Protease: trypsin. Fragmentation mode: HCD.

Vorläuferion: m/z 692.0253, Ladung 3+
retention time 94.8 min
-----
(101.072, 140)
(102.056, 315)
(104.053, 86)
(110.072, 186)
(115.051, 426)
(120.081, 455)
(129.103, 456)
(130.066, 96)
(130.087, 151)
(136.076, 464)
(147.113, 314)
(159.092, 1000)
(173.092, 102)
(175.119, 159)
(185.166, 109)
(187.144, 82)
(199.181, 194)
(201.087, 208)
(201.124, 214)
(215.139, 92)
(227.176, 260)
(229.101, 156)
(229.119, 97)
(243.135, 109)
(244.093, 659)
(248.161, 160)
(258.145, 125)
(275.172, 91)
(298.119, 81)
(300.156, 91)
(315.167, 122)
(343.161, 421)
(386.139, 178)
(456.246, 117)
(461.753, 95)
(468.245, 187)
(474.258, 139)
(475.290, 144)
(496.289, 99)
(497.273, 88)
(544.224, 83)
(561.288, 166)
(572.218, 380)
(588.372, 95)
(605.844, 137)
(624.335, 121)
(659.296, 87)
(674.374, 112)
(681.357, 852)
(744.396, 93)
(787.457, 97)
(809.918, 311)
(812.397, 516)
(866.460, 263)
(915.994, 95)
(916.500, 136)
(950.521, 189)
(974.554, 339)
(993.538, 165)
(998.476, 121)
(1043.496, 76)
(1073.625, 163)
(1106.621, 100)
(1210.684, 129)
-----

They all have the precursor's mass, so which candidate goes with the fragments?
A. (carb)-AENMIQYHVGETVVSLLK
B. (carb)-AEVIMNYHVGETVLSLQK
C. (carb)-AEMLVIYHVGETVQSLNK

B fits best.

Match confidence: 99%
Labelled peaks: 147.113 y1, 275.172 y2, 475.290 y4, 588.372 y5, 974.554 y9, 1073.625 y10, 1210.684 y11, 605.844 y11²⁺, 744.396 y13²⁺, 809.918 y14²⁺, 866.460 y15²⁺, 915.994 y16²⁺, 115.051 b1, 244.093 b2, 343.161 b3, 456.246 b4, 129.103 y1-H2O, 130.087 y1-NH3, 258.145 y2-NH3, 315.167 a3, 101.072 immonium Q, 102.056 immonium E, 104.053 immonium M, 110.072 immonium H, 136.076 immonium Y, 916.500 y16²⁺+i